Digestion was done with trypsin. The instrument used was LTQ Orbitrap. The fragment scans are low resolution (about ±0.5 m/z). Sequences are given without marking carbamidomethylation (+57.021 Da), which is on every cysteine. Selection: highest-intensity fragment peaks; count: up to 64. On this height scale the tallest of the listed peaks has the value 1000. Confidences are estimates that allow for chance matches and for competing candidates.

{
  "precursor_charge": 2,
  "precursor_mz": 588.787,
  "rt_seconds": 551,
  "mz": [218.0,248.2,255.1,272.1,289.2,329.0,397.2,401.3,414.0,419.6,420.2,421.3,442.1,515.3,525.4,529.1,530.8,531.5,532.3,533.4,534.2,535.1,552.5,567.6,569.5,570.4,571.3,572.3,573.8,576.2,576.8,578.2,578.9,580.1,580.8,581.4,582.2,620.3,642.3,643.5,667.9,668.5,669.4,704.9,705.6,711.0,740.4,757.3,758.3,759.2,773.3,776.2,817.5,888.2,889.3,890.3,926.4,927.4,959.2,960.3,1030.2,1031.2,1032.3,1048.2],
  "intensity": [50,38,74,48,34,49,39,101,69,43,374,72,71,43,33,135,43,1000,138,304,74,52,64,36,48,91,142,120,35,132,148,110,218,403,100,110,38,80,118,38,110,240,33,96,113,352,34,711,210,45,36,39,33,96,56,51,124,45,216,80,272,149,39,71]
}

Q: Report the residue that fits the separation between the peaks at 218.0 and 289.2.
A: Difference 71.2, in line with alanine (A) (residue mass 71.0).

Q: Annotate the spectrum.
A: y2 +AK at 218.0, y3 +A at 289.2, y4 +M at 420.2, y7 +LQD at 776.2, y9 2+ +RE at 531.5, b3 +DRE at 401.3, b5 +LQ at 642.3, b6 +D at 757.3, b7 +M at 888.2, b8 +A at 959.2, b9 +A at 1030.2, b2-NH3 at 255.1, b6-NH3 at 740.4, p-H2O 2+ at 580.1, y4 isotope at 421.3, b6 isotope at 758.3, b7 isotope at 889.3, b8 isotope at 960.3, b9 isotope at 1031.2

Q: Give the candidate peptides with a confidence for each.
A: DRELQDMAAK
Confidence: almost certain, 98%
Runners-up: none found

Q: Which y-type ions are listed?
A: y2, y3, y4, y7 and y9.

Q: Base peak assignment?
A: At m/z 531.5: y9 2+, corresponding to the last 9 residues (RELQDMAAK), charge 2+.

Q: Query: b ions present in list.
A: b3, b5, b6, b7, b8 and b9.